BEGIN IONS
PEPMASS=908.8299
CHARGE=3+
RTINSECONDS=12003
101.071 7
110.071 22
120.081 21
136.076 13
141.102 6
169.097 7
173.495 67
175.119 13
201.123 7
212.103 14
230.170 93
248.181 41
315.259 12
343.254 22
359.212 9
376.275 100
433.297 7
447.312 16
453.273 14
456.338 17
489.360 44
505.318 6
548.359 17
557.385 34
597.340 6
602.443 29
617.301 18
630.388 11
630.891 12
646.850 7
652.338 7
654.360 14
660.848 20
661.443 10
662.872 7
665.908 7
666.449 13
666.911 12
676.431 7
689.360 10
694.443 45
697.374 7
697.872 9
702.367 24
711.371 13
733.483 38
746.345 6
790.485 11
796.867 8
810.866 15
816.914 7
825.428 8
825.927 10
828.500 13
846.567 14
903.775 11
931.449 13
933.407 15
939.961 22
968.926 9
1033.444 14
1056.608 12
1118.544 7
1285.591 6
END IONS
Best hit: [+229.1629]-IITHPNFN[-17.0265]GNTLDNDIMLIK[+229.1629]
Confidence: very low, 35%
Alternative assignments: [+229.1629]-IITHPNFNGN[-17.0265]TLDNDIMLIK[+229.1629] (very low, 35%)
These differ only in where the modification sits.
Precursor neutral mass: 2723.468 Da
Assignments, assuming the first: {"110.071": "imm(H)", "120.081": "imm(F)", "212.103": "int PN", "230.170": "intact tag", "315.259": "a1", "343.254": "b1", "376.275": "y1", "453.273": "b6++", "456.338": "b2", "489.360": "y2", "557.385": "b3", "602.443": "y3", "652.338": "b10-NH3++", "660.848": "b10++", "666.449": "a4", "676.431": "b4-H2O", "694.443": "b4", "702.367": "b11-H2O++", "711.371": "b11++", "733.483": "y4", "816.914": "b13-NH3++", "825.428": "b13++", "825.927": "b13++ isotope", "846.567": "y5", "931.449": "b15-NH3++", "939.961": "b15++"}

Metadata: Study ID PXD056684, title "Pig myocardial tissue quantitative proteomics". The origin of the sample is Sus scrofa domesticus. Myocardial proteins were digested with trypsin on 30K filters and labelled with TMT10plex. Peptides were separated on a 50 cm C18 nano-column with a 300 min gradient and analysed on an Orbitrap Fusion by DDA with HCD fragmentation. Experimental condition: strain: Large White; material: myocardial tissue. Proteins were cut into peptides with trypsin. The measurements used Orbitrap Fusion as the mass spectrometer and HCD for fragmentation.